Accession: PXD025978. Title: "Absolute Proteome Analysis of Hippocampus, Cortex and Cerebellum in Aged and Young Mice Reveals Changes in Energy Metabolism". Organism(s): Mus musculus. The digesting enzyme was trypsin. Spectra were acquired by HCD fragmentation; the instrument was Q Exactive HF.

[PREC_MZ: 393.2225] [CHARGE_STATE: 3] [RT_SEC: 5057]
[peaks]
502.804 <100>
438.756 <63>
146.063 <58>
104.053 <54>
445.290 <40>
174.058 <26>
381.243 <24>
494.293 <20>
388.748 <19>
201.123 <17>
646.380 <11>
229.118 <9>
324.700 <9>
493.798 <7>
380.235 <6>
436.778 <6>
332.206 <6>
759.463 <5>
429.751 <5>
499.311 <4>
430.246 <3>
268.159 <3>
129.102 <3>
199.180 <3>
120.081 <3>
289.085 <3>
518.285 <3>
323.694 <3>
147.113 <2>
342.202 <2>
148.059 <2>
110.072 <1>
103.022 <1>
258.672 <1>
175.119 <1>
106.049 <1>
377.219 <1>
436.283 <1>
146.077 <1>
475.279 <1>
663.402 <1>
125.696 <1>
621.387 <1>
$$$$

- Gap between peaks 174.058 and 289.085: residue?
  A difference of 115.027 is observed; it matches aspartate (D), residue mass 115.027.

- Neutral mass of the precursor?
  1176.646 Da, where the mass equals 3 times (m/z − 1.00728).

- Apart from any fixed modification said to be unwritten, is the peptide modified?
  Yes. Mods: acetylation on the N-terminus.

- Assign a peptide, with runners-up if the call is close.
  [Acetyl]-MDLLFGRRK
Probability correct: 99%

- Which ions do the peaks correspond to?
  147.11 is y1+; 258.67 is y4++; 663.40 is y5+; 332.21 is y5++; 388.75 is y6++; 445.29 is y7++; 502.80 is y8++; 174.06 is b1+; 289.09 is b2+; 129.10 is y1-H2O+; 499.31 is y4-NH3+; 646.38 is y5-NH3+; 323.69 is y5-NH3++; 759.46 is y6-NH3+; 380.24 is y6-NH3++; 436.78 is y7-NH3++; 493.80 is y8-H2O++; 494.29 is y8-NH3++; 146.06 is a1+; 201.12 is int DL-CO; 229.12 is int DL; 342.20 is int DLL; 104.05 is immonium M; 120.08 is immonium F

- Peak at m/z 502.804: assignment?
  The peak at m/z 502.804 is y8++: the last 8 residues (DLLFGRRK), charge 2+.